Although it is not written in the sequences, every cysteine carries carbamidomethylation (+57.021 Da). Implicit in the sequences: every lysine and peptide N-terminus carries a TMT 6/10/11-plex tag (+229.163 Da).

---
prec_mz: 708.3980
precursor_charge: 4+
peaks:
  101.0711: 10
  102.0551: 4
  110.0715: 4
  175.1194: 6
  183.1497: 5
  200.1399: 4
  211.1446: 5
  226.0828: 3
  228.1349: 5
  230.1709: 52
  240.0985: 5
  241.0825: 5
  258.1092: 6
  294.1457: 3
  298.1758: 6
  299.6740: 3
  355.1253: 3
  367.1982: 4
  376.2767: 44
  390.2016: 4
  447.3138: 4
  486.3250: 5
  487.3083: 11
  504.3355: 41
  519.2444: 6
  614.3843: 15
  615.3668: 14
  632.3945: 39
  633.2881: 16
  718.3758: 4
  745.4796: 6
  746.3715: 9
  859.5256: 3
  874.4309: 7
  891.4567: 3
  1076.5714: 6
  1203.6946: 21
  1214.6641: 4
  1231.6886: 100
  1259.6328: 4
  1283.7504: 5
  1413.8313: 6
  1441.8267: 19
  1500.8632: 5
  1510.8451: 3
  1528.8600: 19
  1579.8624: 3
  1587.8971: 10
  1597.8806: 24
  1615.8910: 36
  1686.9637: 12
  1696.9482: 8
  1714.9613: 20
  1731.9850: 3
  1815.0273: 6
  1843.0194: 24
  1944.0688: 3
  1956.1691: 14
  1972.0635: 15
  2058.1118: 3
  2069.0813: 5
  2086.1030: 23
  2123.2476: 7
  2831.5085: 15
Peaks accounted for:
376.2767  y1 +K
504.3355  y2 +Q
632.3945  y3 +Q
745.4796  y4 +I
859.5256  y5 +N
390.2016  b1 +C
519.2444  b2 +E
633.2881  b3 +N
746.3715  b4 +I
874.4309  b5 +Q
1231.6886  b6 +K
1441.8267  b8 +PL
1528.8600  b9 +S
1615.8910  b10 +S
1714.9613  b11 +V
1843.0194  b12 +Q
1972.0635  b13 +E
2086.1030  b14 +N
486.3250  y2-H2O
487.3083  y2-NH3
614.3843  y3-H2O
615.3668  y3-NH3
1214.6641  b6-NH3
1510.8451  b9-H2O
1597.8806  b10-H2O
1696.9482  b11-H2O
2069.0813  b14-NH3
718.3758  a4
1203.6946  a6
1413.8313  a8
1500.8632  a9
1587.8971  a10
1686.9637  a11
1815.0273  a12
1944.0688  a13
2058.1118  a14
183.1497  PL-CO internal
200.1399  NI-CO internal
211.1446  PL internal
228.1349  NI internal
240.0985  QE-H2O internal
258.1092  QE internal
298.1758  PLS internal
101.0711  imm(Q)
102.0551  imm(E)
230.1709  intact tag
Ranking:
* CENIQKPLSSVQENIQQK [0.99]
Chemical formula: C113[13C]12H211N30[15N]3O38S | Calculated mass: 2829.5627 Da | Intensity explained: 88% | Cleavages seen: 16 of 17 | Organism: Homo sapiens | Neutral mass: 2829.563 Da

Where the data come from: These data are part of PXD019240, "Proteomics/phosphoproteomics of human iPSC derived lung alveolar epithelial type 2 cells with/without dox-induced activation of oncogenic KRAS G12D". The sample is from Homo sapiens. Human iPSC-derived alveolar epithelial type 2 cells (iAEC2s) engineered with a doxycycline-inducible oncogenic KRAS G12D cassette were used to model the earliest events of lung adenocarcinoma initiation. Dox-exposed and vehicle-exposed cells were compared by TMT-labelled deep proteomics and phosphoproteomics; all eight samples were pooled in one TMT set, so every run holds both conditions. The sample: strain: iPSC line with NKX2-1 GFP and SFTPC tdTomato reporters; material: iPSC-derived alveolar epithelial type 2 cells; genotype: doxycycline-inducible KRAS G12D in AAVS1; extract: whole proteome; tmt mix: doxycycline vs vehicle. Cleavage enzyme: trypsin. Spectrometer: Q Exactive HF-X. Processing: isotope clusters collapsed and converted to charge 1; other peaks left as measured.